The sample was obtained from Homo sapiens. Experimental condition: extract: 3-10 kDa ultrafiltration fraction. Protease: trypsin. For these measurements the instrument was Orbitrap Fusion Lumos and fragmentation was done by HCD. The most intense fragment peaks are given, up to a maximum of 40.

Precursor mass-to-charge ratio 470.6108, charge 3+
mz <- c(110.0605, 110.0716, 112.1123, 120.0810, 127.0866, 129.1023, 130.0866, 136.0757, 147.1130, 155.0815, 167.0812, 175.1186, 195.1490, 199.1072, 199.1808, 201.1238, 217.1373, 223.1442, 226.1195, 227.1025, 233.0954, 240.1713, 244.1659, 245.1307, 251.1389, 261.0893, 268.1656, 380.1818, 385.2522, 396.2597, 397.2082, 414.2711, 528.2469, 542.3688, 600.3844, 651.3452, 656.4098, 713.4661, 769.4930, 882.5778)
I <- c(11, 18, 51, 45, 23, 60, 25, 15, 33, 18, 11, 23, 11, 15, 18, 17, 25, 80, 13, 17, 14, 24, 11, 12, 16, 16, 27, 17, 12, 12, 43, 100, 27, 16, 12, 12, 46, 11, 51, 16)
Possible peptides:
1. (+26)-QLEMILNKPGLK: fairly high
Modifications: an acetaldehyde adduct on the N-terminus | Precursor mass error: -0.5 ppm | Explained intensity: 62% | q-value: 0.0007 | Order not shown by the fragments: P9-L11
Annotation: {"127.0866": "a1", "129.1023": "y1-18", "130.0866": "y1-17", "147.1130": "y1", "155.0815": "b1", "217.1373": "internal MI-28", "233.0954": "internal EM-28", "240.1713": "a2", "245.1307": "internal MI", "251.1389": "b2-17", "261.0893": "internal EM", "268.1656": "b2", "380.1818": "b3-17", "385.2522": "y7^2", "396.2597": "y4-18", "397.2082": "b3", "414.2711": "y4", "528.2469": "b4", "542.3688": "y5", "656.4098": "y6", "769.4930": "y7", "882.5778": "y8"}